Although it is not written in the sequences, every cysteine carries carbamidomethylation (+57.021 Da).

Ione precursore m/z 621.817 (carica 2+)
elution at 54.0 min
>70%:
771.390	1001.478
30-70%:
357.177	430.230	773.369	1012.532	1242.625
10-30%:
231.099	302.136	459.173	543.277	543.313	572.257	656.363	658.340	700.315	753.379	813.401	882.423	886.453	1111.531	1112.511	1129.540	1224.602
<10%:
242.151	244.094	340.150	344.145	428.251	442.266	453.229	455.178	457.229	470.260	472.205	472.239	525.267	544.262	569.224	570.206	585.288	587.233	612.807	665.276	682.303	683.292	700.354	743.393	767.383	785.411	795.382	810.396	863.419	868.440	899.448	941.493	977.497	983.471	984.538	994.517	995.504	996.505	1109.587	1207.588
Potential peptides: {"LQDLDDIKAPD": 0.99}
Molecular formula: C53H87N13O21 | Intensity explained: 70% | Peptide ends: one end was not made by the enzyme
Peak labels:
231.099 y2
242.151 b2
244.094 internal-QD
302.136 y3
340.150 b3-NH3
344.145 internal-DLD
357.177 b3
428.251 internal-DIKA
430.230 y4
442.266 a4
457.229 internal-LDDI
459.173 internal-DLDD
470.260 b4
472.205 internal-QDLD
472.239 internal-DDIK
543.313 y5
585.288 b5
612.807 parent-H2O²⁺
658.340 y6
682.303 b6-H2O
683.292 b6-NH3
700.315 b6
773.369 y7
795.382 b7-H2O
813.401 b7
868.440 y8-H2O
886.453 y8
941.493 b8
983.471 y9-H2O
984.538 a9
994.517 b9-H2O
995.504 b9-NH3
996.505 b9-NH3+i
1001.478 y9
1012.532 b9
1109.587 b10
1111.531 y10-H2O
1112.511 y10-NH3
1129.540 y10
1242.625 parent

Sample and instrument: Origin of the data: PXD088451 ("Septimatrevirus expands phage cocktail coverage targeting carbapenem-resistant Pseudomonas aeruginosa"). Digestion protease: trypsin. Source instrument: timsTOF HT.